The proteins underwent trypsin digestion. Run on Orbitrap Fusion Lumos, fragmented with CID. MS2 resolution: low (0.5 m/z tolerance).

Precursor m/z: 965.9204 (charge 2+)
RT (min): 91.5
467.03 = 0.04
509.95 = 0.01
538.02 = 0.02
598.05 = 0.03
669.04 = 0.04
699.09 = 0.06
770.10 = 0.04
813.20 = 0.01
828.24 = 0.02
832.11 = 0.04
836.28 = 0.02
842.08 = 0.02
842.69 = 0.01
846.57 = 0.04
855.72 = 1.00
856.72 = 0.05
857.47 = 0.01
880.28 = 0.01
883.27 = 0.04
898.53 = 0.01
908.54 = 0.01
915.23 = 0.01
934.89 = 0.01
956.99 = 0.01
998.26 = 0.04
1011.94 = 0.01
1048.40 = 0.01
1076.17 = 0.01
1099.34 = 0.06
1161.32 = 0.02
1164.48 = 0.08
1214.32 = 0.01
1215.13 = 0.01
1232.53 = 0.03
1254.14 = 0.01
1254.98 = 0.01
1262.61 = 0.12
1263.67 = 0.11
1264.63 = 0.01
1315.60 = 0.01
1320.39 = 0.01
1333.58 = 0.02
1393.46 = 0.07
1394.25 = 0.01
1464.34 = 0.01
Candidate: GYPGYMYTDLATMYER [almost certain, 99%]
Modifications: none
Elemental formula: C87H123N19O27S2
Share of listed intensity explained: 78%
Bond coverage: 10 of 15
Precursor neutral mass: 1929.826 Da
Order taken from the database: G1-Y2, P3-Y5, Y14-R16
Fragment ions: 467.03 is y3, 598.05 is y4, 699.09 is y5, 770.10 is y6, 883.27 is y7, 998.26 is y8, 1099.34 is y9, 1262.61 is y10, 1393.46 is y11, 855.72 is y14²⁺, 538.02 is b5, 669.04 is b6, 832.11 is b7, 1161.32 is b10, 1232.53 is b11, 1263.67 is y10+i